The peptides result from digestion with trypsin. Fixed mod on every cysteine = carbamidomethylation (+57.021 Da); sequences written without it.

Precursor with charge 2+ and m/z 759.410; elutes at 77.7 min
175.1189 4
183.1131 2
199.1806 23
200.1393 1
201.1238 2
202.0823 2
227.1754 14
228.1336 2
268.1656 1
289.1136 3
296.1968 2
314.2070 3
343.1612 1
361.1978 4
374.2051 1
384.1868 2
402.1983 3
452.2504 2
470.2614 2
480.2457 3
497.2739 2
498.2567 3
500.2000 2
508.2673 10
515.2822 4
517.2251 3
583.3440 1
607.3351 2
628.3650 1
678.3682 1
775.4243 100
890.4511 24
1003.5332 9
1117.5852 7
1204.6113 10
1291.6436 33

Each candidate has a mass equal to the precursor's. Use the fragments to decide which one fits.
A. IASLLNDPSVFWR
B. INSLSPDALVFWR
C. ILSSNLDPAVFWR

Option C.

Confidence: very high
Labelled peaks: 175.1189 [y(1)]; 183.1131 [int. LS-H2O]; 199.1806 [a(2)]; 200.1393 [int. NL-CO]; 201.1238 [int. LS]; 202.0823 [int. SN]; 227.1754 [b(2)]; 228.1336 [int. NL]; 268.1656 [int. PAV]; 289.1136 [int. SSN]; 296.1968 [b(3)-H2O]; 314.2070 [b(3)]; 343.1612 [int. NLD]; 361.1978 [y(2)]; 402.1983 [int. LSSN]; 497.2739 [b(5)-H2O]; 498.2567 [b(5)-NH3]; 508.2673 [y(3)]; 515.2822 [b(5)]; 607.3351 [y(4)]; 628.3650 [b(6)]; 678.3682 [y(5)]; 775.4243 [y(6)]; 890.4511 [y(7)]; 1003.5332 [y(8)]; 1117.5852 [y(9)]; 1204.6113 [y(10)]; 1291.6436 [y(11)]